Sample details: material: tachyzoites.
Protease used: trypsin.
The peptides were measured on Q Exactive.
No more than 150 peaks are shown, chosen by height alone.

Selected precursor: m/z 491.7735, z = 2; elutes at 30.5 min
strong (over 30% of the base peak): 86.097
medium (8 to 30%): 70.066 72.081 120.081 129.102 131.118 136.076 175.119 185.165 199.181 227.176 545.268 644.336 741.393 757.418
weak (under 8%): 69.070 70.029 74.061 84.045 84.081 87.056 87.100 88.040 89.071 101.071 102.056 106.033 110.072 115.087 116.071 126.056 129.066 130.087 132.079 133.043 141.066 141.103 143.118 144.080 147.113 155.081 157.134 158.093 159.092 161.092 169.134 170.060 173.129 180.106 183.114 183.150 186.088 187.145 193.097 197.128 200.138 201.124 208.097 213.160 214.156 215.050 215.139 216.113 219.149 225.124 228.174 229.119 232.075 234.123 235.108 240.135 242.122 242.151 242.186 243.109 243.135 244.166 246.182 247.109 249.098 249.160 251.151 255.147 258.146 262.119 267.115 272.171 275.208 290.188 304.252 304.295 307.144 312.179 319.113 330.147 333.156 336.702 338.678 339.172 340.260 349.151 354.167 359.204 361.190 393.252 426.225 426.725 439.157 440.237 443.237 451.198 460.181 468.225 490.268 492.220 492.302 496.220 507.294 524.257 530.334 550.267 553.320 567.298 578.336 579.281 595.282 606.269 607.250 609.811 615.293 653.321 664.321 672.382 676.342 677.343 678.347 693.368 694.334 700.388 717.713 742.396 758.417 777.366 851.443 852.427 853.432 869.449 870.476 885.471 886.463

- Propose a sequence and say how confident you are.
  IQYANFVK (almost certain)

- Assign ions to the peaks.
  y(1) +K = 147.11, y(2) +V = 246.18, y(3) +F = 393.25, y(4) +N = 507.29, y(5) +A = 578.34, y(6) +Y = 741.39, y(7) +Q = 869.45, b(2) +IQ = 242.15, y(1)-H2O = 129.10, y(1)-NH3 = 130.09, y(2)-H2O = 228.17, y(7)-NH3 = 852.43, b(2)-NH3 = 225.12, a(2) = 214.16, internal ANF = 333.16, internal YAN = 349.15, internal NFV = 361.19, internal YANF = 496.22, imm V = 72.08, imm Q-NH3 = 84.05, imm K-NH3 = 84.08, imm L/I = 86.10, imm N = 87.06, imm Q = 101.07, imm F = 120.08, imm Y = 136.08, imm L/I isotope = 87.10, y(6) isotope = 742.40, y(7)-NH3 isotope = 853.43